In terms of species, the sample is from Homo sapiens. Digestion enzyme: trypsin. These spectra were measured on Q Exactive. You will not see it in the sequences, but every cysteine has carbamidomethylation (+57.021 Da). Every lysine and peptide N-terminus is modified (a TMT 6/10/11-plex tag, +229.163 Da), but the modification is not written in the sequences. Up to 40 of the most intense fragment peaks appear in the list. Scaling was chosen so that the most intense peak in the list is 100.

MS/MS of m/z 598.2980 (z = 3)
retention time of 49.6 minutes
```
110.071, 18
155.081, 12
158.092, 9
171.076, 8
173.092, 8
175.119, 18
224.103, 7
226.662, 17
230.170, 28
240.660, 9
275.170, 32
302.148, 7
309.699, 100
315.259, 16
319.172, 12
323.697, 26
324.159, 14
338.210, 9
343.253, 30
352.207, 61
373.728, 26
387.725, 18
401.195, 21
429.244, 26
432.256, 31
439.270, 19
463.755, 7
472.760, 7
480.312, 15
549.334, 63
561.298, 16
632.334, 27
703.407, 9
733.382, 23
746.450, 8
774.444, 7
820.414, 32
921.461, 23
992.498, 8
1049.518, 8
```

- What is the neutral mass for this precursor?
  It is 1791.872 Da, since (m/z − 1.00728) × 3 gives that value.

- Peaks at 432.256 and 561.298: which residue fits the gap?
  The two peaks differ by 129.042; this matches glutamate (E), residue mass 129.043.

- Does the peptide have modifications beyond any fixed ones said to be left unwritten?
  Yep: phosphorylation on S3.

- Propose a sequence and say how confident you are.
  LHS(+79.97)PGATSTAELGSR (prob. 0.99)

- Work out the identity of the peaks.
  - imm H, 110.07
- PG internal, 155.08
- y1-NH3, 158.09
- AT internal, 173.09
- y1, 175.12
- cleaved tag, 230.17
- b2^2, 240.66
- b3-H3PO4^2, 275.17
- y3-NH3, 302.15
- a1, 315.26
- y3, 319.17
- b4-H3PO4^2, 323.70
- b3^2, 324.16
- b1, 343.25
- b5-H3PO4^2, 352.21
- b6-H3PO4^2, 387.73
- b5^2, 401.20
- y4, 432.26
- b2, 480.31
- b3-H3PO4, 549.33
- y5, 561.30
- y6, 632.33
- b5-H3PO4, 703.41
- y7, 733.38
- b6-H3PO4, 774.44
- y8, 820.41
- y9, 921.46
- y10, 992.50
- y11, 1049.52